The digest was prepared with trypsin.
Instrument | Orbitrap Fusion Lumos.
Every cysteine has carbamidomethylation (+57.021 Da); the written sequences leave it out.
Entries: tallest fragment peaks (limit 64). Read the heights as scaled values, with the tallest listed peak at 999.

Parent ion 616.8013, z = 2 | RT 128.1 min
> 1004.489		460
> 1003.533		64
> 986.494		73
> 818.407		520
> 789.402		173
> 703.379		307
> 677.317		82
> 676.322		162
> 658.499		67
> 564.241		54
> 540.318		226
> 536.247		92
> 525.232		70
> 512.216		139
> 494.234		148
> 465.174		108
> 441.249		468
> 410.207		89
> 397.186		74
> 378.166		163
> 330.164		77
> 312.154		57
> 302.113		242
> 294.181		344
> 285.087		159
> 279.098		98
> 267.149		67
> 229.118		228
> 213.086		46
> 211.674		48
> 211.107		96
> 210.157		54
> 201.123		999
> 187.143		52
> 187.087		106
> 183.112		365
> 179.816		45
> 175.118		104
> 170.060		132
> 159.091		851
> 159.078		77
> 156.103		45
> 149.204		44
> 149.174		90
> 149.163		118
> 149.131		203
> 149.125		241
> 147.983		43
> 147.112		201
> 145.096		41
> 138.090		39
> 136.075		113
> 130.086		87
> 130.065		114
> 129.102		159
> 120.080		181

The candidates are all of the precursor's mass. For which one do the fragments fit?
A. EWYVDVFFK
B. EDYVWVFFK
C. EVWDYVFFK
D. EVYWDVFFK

C, EVWDYVFFK. Per candidate, the matched b and y ions number 4 for A, 4 for B, 8 for C and 6 for D.

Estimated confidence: 0.99
Fragment annotation: F immonium (120.080) | y1-H2O (129.102) | y1-NH3 (130.086) | Y immonium (136.075) | y1 (147.112) | W immonium (159.091) | a2 (201.123) | b2-H2O (211.107) | b2 (229.118) | internal DY (279.098) | y2 (294.181) | internal WD (302.113) | internal DYV (378.166) | b3-H2O (397.186) | internal YVF (410.207) | y3 (441.249) | internal WDY (465.174) | y7-NH3^2+ (494.234) | b4-H2O (512.216) | internal DYVF (525.232) | y4 (540.318) | internal VWDY (564.241) | y5 (703.379) | y6 (818.407) | y7 (1004.489)